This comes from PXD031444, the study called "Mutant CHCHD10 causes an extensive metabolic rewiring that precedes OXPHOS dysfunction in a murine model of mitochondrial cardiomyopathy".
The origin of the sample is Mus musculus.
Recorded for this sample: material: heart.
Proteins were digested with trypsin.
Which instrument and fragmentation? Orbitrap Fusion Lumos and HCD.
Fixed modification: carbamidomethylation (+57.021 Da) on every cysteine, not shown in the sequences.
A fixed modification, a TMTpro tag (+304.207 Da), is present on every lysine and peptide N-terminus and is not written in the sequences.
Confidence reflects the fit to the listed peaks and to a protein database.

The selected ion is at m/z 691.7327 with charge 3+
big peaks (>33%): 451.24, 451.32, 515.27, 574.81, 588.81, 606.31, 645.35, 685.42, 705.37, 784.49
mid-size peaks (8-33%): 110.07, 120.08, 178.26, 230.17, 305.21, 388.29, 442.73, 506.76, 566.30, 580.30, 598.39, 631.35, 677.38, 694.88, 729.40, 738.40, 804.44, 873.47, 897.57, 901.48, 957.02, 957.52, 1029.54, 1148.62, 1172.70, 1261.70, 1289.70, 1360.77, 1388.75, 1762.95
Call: RTHSDQFLVSFK
Certainty: confident
Not ruled out: nothing close
PTMs: only the fixed ones | Calculated mass: 2072.1664 Da | Mass error: +4.8 ppm | Share of listed intensity explained: 68% | Backbone bonds with an ion: 7 of 11 | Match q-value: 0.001 | Protein match: ATP synthase F(1) complex subunit gamma, mitochondrial (Atp5f1c, Q91VR2) | Precursor neutral mass: 2072.176 Da | Order taken from the database: R1-D5
Ion assignments:
* 110.07 = immonium H
* 120.08 = immonium F
* 305.21 = whole tag
* 442.73 = b(5)-NH3(2+)
* 451.24 = b(5)(2+)
* 451.32 = y(1)
* 506.76 = b(6)-NH3(2+)
* 515.27 = b(6)(2+)
* 580.30 = b(7)-NH3(2+)
* 588.81 = b(7)(2+)
* 598.39 = y(2)
* 645.35 = b(8)(2+)
* 685.42 = y(3)
* 694.88 = b(9)(2+)
* 729.40 = b(10)-H2O(2+)
* 738.40 = b(10)(2+)
* 784.49 = y(4)
* 897.57 = y(5)
* 901.48 = b(5)
* 1029.54 = b(6)
* 1172.70 = y(7)
* 1261.70 = a(8)
* 1289.70 = b(8)
* 1360.77 = a(9)
* 1388.75 = b(9)